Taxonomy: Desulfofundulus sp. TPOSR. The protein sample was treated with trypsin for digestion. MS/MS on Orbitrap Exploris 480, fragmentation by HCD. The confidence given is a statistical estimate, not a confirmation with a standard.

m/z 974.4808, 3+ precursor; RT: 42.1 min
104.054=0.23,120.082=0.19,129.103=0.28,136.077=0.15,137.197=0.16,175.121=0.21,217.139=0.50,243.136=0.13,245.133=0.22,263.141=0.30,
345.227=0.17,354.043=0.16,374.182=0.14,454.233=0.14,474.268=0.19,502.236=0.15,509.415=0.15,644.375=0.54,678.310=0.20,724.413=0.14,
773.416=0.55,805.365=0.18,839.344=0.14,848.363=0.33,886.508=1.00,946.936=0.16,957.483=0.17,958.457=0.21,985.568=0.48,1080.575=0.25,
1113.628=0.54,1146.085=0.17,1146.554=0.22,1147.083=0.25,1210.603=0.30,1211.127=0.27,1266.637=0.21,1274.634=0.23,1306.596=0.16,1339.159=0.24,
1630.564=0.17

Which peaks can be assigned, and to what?
Imm-M	104.054
Imm-Y	136.077
y1	175.121
a2	217.139
internal LE	243.136
b2	245.133
y3	345.227
b3	374.182
y4	474.268
b4	502.236
y6	644.375
y7	773.416
b14-H2O^2	839.344
b14^2	848.363
y8	886.508
y9	985.568
y19^2	1080.575
y10	1113.628
y20^2	1146.085
y21^2	1210.603
y22^2	1274.634
y23^2	1339.159

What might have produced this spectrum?
MLEQEMNNRYGAEEIQVLEGLEAVR - very high, 99%

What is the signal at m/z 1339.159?
The ion y23^2 accounts for m/z 1339.159: the last 23 residues (EQEMNNRYGAEEIQVLEGLEAVR), charge 2+.

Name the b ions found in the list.
b2, b3, b4 and b14.

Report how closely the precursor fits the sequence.
The computed m/z is 974.4759; the error is therefore +5.0 ppm.